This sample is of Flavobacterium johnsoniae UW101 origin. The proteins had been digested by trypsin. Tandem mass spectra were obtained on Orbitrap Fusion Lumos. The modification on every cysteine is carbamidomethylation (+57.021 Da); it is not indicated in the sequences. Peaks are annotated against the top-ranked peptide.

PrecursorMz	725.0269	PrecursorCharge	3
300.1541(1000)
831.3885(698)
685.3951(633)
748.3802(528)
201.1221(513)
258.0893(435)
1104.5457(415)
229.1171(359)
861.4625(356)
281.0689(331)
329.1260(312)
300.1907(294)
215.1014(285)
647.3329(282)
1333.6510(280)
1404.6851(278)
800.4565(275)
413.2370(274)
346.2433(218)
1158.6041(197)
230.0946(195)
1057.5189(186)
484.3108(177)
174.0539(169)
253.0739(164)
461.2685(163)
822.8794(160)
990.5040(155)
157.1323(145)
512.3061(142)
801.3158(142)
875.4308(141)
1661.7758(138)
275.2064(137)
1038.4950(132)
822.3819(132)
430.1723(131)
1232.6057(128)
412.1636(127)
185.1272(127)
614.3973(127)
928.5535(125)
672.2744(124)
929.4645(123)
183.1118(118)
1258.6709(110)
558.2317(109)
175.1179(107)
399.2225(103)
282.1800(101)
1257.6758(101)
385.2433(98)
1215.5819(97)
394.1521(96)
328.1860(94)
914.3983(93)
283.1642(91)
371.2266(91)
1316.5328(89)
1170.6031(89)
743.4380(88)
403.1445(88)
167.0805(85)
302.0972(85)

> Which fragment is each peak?
275.2064 (y2+); 346.2433 (y3+); 461.2685 (y4+); 647.3329 (y6+); 748.3802 (y7+); 861.4625 (y8+); 990.5040 (y9+); 1104.5457 (y10+); 1232.6057 (y11+); 1333.6510 (y12+); 1404.6851 (y13+); 1661.7758 (y15+); 831.3885 (y15++); 215.1014 (b2+); 328.1860 (b3+); 399.2225 (b4+); 512.3061 (b5+); 1215.5819 (y11-NH3+); 822.3819 (y15-H2O++); 822.8794 (y15-NH3++); 300.1907 (a3+); 371.2266 (a4+); 484.3108 (a5+); 282.1800 (internal AIP); 300.1541 (internal DIA); 302.0972 (internal GED); 329.1260 (internal PCA); 403.1445 (internal TGED); 413.2370 (internal DIAI); 430.1723 (internal PCAT); 558.2317 (internal PCATQ); 672.2744 (internal PCATQN)

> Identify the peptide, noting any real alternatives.
VDIAIPCATQNELTGEDAKK [99%]

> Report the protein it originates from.
Glutamate dehydrogenase (Fjoh_0708, A5FM33), residues 314 to 333.

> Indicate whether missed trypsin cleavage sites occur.
1 left uncut: after K19.

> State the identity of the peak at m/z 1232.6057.
The ion y11+ gives the peak at m/z 1232.6057; it corresponds to the last 11 residues (QNELTGEDAKK), charge 1+.